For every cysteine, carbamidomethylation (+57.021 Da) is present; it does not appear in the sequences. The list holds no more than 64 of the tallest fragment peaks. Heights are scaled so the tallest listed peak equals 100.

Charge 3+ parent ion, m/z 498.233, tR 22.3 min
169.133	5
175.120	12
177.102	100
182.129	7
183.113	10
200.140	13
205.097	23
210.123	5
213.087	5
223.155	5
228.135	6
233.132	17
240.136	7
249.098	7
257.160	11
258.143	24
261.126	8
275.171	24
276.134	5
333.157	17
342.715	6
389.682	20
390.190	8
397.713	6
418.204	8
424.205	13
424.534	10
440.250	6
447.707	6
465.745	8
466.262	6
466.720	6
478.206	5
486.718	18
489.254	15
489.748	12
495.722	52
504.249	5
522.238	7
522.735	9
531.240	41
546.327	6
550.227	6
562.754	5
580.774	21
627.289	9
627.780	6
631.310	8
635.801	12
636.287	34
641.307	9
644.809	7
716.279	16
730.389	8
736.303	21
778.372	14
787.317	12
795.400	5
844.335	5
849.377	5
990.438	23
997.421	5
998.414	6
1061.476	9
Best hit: GFQVAPDHHNDQK
Confidence: 99%
Modifications: none
Bond coverage: 8 of 12
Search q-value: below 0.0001
Measured neutral mass: 1491.677 Da
Order taken from the database: G1-F2, P6-D7, N10-D11, Q12-K13
Peak annotations: {"275.171": "y2", "504.249": "y4", "641.307": "y5", "778.372": "y6", "389.682": "y6(2+)", "990.438": "y8", "495.722": "y8(2+)", "1061.476": "y9", "531.240": "y9(2+)", "580.774": "y10(2+)", "644.809": "y11(2+)", "205.097": "b2", "333.157": "b3", "257.160": "y2-18", "258.143": "y2-17", "522.238": "y9-18(2+)", "522.735": "y9-17(2+)", "635.801": "y11-18(2+)", "636.287": "y11-17(2+)", "486.718": "b9-17(2+)", "177.102": "a2", "200.140": "int(QV-28)", "213.087": "int(PD)", "228.135": "int(QV)", "276.134": "int(FQ)", "716.279": "int(PDHHND)"}

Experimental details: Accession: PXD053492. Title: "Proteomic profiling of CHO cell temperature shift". Taxonomy: Cricetulus griseus. Conditions of this sample: strain: CHO-K1 (monoclonal antibody producing); material: cells; medium: SFM-II; treatment: temperature shift to 31 °C. Peptides were produced with trypsin as the protease. Which instrument and fragmentation? Orbitrap Eclipse and HCD.